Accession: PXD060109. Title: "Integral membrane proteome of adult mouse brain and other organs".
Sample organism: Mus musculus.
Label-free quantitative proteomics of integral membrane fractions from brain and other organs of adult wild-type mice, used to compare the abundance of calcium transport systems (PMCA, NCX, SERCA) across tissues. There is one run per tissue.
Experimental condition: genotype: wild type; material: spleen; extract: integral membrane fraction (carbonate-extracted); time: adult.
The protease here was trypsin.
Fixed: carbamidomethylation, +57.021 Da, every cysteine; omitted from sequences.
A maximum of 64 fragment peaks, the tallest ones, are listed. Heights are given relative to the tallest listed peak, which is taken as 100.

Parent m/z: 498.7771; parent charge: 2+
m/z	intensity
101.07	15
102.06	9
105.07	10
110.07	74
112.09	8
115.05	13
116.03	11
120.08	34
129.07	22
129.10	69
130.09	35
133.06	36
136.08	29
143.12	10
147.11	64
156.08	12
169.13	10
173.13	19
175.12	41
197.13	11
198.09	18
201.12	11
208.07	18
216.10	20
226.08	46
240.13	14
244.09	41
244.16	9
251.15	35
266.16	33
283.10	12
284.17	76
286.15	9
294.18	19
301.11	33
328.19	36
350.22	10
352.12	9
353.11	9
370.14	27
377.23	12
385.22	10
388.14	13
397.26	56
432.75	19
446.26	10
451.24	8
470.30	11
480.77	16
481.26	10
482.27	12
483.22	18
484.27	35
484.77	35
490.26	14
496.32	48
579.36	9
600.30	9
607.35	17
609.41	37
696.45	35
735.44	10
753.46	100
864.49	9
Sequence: (+27.99)-SQGSLVLHK (confidence 90%)
Mods: formylation on the N-terminus | Error: -0.3 ppm | Explained intensity: 62% | Backbone bonds with an ion: 8 of 8 | Protein match: Ras-related protein Ral-B (Ralb, Q9JIW9) | Taxon: Mus musculus | Observed mass: 995.540 Da | Order not fixed by the main ion series: none
Explained peaks:
m/z 101.07: imm(Q)
m/z 110.07: imm(H)
m/z 116.03: b1
m/z 129.10: y1-H2O
m/z 130.09: y1-NH3
m/z 147.11: y1
m/z 173.13: internal SL-CO
m/z 201.12: internal SL
m/z 216.10: a2
m/z 226.08: b2-H2O
m/z 244.09: b2
m/z 251.15: internal LH
m/z 266.16: y2-H2O
m/z 283.10: b3-H2O
m/z 284.17: y2
m/z 301.11: b3
m/z 350.22: internal VLH
m/z 370.14: b4-H2O
m/z 377.23: y7 2+
m/z 388.14: b4
m/z 397.26: y3
m/z 432.75: y8-NH3 2+
m/z 483.22: b5-H2O
m/z 490.26: parent-NH3 2+
m/z 496.32: y4
m/z 600.30: b6
m/z 609.41: y5
m/z 735.44: y7-H2O
m/z 753.46: y7
m/z 864.49: y8-NH3